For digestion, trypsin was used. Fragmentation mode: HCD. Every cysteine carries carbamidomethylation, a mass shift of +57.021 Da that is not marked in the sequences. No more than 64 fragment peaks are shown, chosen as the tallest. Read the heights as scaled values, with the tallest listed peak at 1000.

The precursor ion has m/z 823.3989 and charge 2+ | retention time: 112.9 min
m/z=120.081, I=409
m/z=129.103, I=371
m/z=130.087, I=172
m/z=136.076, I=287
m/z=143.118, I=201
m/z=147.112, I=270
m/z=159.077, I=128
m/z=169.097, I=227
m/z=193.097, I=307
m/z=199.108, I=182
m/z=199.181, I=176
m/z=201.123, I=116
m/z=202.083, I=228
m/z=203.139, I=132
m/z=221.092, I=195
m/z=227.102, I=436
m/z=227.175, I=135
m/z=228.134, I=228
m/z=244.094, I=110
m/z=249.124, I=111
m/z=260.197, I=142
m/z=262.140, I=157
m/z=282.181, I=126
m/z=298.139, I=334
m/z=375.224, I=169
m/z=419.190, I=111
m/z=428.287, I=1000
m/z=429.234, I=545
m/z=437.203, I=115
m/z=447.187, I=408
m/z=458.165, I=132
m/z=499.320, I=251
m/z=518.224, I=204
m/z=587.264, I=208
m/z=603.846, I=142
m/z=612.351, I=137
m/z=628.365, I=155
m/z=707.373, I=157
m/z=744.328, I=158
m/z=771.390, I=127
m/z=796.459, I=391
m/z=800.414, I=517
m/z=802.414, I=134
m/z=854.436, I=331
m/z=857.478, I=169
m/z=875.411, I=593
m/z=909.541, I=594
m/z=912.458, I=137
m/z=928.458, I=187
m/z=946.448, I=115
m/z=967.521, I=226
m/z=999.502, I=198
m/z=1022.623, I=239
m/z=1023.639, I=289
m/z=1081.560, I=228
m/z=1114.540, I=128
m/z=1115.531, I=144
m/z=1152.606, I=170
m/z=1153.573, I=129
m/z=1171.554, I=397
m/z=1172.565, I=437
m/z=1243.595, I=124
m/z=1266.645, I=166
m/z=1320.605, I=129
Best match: EVSDGVIAPGYEPEAL - 0.70
Observed mass: 1644.783 Da
Peak labels:
m/z=120.081, I=409 = ?
m/z=129.103, I=371 = ?
m/z=130.087, I=172 = ?
m/z=136.076, I=287 = immonium Y
m/z=143.118, I=201 = ?
m/z=147.112, I=270 = ?
m/z=159.077, I=128 = ?
m/z=169.097, I=227 = ?
m/z=193.097, I=307 = ?
m/z=199.108, I=182 = ?
m/z=199.181, I=176 = ?
m/z=201.123, I=116 = a2
m/z=202.083, I=228 = ?
m/z=203.139, I=132 = y2
m/z=221.092, I=195 = ?
m/z=227.102, I=436 = ?
m/z=227.175, I=135 = ?
m/z=228.134, I=228 = ?
m/z=244.094, I=110 = ?
m/z=249.124, I=111 = ?
m/z=260.197, I=142 = ?
m/z=262.140, I=157 = ?
m/z=282.181, I=126 = ?
m/z=298.139, I=334 = b3-H2O
m/z=375.224, I=169 = ?
m/z=419.190, I=111 = ?
m/z=428.287, I=1000 = ?
m/z=429.234, I=545 = y4
m/z=437.203, I=115 = ?
m/z=447.187, I=408 = ?
m/z=458.165, I=132 = ?
m/z=499.320, I=251 = ?
m/z=518.224, I=204 = ?
m/z=587.264, I=208 = b6
m/z=603.846, I=142 = ?
m/z=612.351, I=137 = ?
m/z=628.365, I=155 = ?
m/z=707.373, I=157 = ?
m/z=744.328, I=158 = ?
m/z=771.390, I=127 = b8
m/z=796.459, I=391 = ?
m/z=800.414, I=517 = ?
m/z=802.414, I=134 = ?
m/z=854.436, I=331 = ?
m/z=857.478, I=169 = ?
m/z=875.411, I=593 = y8
m/z=909.541, I=594 = ?
m/z=912.458, I=137 = ?
m/z=928.458, I=187 = ?
m/z=946.448, I=115 = y9
m/z=967.521, I=226 = ?
m/z=999.502, I=198 = ?
m/z=1022.623, I=239 = ?
m/z=1023.639, I=289 = ?
m/z=1081.560, I=228 = ?
m/z=1114.540, I=128 = ?
m/z=1115.531, I=144 = ?
m/z=1152.606, I=170 = ?
m/z=1153.573, I=129 = ?
m/z=1171.554, I=397 = ?
m/z=1172.565, I=437 = ?
m/z=1243.595, I=124 = ?
m/z=1266.645, I=166 = ?
m/z=1320.605, I=129 = ?